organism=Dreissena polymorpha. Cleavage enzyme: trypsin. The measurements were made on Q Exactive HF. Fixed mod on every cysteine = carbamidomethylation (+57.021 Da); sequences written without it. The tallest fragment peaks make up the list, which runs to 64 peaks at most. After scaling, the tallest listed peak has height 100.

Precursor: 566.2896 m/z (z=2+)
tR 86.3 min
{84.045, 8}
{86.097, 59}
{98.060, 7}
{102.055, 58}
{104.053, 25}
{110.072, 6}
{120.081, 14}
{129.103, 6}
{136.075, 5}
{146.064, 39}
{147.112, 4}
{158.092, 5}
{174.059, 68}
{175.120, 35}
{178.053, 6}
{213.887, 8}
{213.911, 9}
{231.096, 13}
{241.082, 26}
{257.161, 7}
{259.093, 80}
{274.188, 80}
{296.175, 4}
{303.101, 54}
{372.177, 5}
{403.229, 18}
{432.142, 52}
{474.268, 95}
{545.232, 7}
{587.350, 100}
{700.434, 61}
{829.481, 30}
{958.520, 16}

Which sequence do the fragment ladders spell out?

Given a precursor m/z of 566.2896 and a charge of 2+, the neutral mass equals 1130.565 Da.

y series (read from the C-terminus; start 19.018, water plus a proton):
y1 175.120: +156.102 = R
y2 274.188: +99.068 = V
y3 403.229: +129.041 = E
y4 474.268: +71.039 = A
y5 587.350: +113.082 = L/I
y6 700.434: +113.084 = L/I
y7 829.481: +129.047 = E
y8 958.520: +129.039 = E
Difference between MH+ and the last y ion: 173.05 = M with the terminal +42.01

b series, read from the N-terminus, beginning at a proton (1.007):
b1 174.059: +173.052 = M with the terminal +42.01
b2 303.101: +129.042 = E
b3 432.142: +129.041 = E
b4 545.232: +113.090 = L/I

Peptide matched to the spectrum: [+42.0106]-MEELIAEVR, computed mass 1130.564 Da. These steps cannot tell L from I.

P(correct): 99%
Annotation: 587.350 -> y5, 474.268 -> y4, 259.093 -> EE internal, 274.188 -> y2, 174.059 -> b1, 700.434 -> y6, 86.097 -> imm. L/I, 102.055 -> imm. E, 303.101 -> b2, 432.142 -> b3, 146.064 -> a1, 175.120 -> y1, 829.481 -> y7, 241.082 -> EE-H2O internal, 104.053 -> imm. M, 403.229 -> y3, 958.520 -> y8, 231.096 -> EE-CO internal, 84.045 -> imm. E-H2O, 545.232 -> b4, 257.161 -> y2-NH3, 372.177 -> EEL internal, 158.092 -> y1-NH3